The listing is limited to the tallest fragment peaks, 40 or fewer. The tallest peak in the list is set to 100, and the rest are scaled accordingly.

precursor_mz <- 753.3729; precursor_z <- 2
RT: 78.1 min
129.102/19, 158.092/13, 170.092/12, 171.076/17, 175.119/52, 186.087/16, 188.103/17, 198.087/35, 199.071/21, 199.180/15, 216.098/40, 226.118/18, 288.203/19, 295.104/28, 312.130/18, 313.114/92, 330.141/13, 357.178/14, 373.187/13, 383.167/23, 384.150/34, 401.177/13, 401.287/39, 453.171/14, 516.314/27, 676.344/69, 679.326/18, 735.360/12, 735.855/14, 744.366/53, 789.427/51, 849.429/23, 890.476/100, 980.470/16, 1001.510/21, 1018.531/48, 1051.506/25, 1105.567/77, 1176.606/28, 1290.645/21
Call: QSNASQTLC(cam)DIIR
Match confidence: very strong, 99%
Elemental formula: C60H104N20O23S | Bond coverage: 11 of 12 | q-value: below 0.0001 | Precursor neutral mass: 1504.731 Da
Fragment annotation: {"158.09": "y1-NH3", "175.12": "y1", "186.09": "internal-NA", "188.10": "a2", "198.09": "b2-H2O", "199.07": "b2-NH3", "216.10": "b2", "288.20": "y2", "312.13": "b3-H2O", "313.11": "b3-NH3", "330.14": "b3", "383.17": "b4-H2O", "384.15": "b4-NH3", "401.18": "b4", "401.29": "y3", "516.31": "y4", "676.34": "y5", "744.37": "parent-H2O(2+)", "789.43": "y6", "890.48": "y7", "1001.51": "y8-NH3", "1018.53": "y8", "1105.57": "y9", "1176.61": "y10", "1290.65": "y11"}

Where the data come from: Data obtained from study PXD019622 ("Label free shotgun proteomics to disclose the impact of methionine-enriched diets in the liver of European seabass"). The sample is from Dicentrarchus labrax. Sample conditions: material: liver; time: 85 days of feeding. Cleavage enzyme: trypsin. Acquisition instrument: Q Exactive.